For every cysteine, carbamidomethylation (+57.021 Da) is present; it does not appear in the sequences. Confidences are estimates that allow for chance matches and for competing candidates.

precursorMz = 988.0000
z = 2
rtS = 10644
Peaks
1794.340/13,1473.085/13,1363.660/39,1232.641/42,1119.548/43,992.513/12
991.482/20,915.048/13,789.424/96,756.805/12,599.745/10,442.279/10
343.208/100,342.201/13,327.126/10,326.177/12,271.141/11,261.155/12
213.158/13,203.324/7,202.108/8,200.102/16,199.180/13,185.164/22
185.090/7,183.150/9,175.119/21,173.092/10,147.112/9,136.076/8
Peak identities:
m/z 175.119: y1
m/z 343.208: y3
m/z 442.279: y4
m/z 789.424: y7
m/z 991.482: y9
m/z 1119.548: y10
m/z 1232.641: y11
m/z 1363.660: y12
m/z 213.158: b2
m/z 342.201: b3
m/z 326.177: y3-NH3
m/z 185.164: a2
m/z 200.102: int. AQ
m/z 271.141: int. AAQ
m/z 136.076: imm(Y)
Assignment: LVQ[+0.9840]AAQMLQSDPYSVPAR
Estimated confidence: 0.98
Other contenders: none close
Mods: deamidation on Q3 | Chemical formula: C86H139N23O28S | Monoisotopic mass: 1973.9881 Da | Error: -1.3 ppm | Intensity explained: 75% | Bond coverage: 10 of 17 | Protein's organism: Homo sapiens | Observed mass: 1973.985 Da | Stretches of unproven order: L1-V2, A4-Q6, S10-D11, P12-S14, P16-A17

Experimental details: The sample analysed here came from Homo sapiens. The study compares proteomes of primary endometrial stromal cells to understand the molecular changes of endometriosis. Ectopic stromal cells from endometriotic lesions, eutopic stromal cells from women with endometriosis and eutopic stromal cells from control women were cultured and quantified against a spike-in SILAC standard. Each sample was fractionated and measured in several runs. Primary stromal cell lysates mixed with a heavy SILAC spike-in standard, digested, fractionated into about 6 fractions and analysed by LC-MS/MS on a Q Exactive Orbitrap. Sample details: method: SILAC spike-in standard, Q Exactive LC-MS/MS. Proteins were proteolysed with trypsin. Peptide fragmentation: HCD.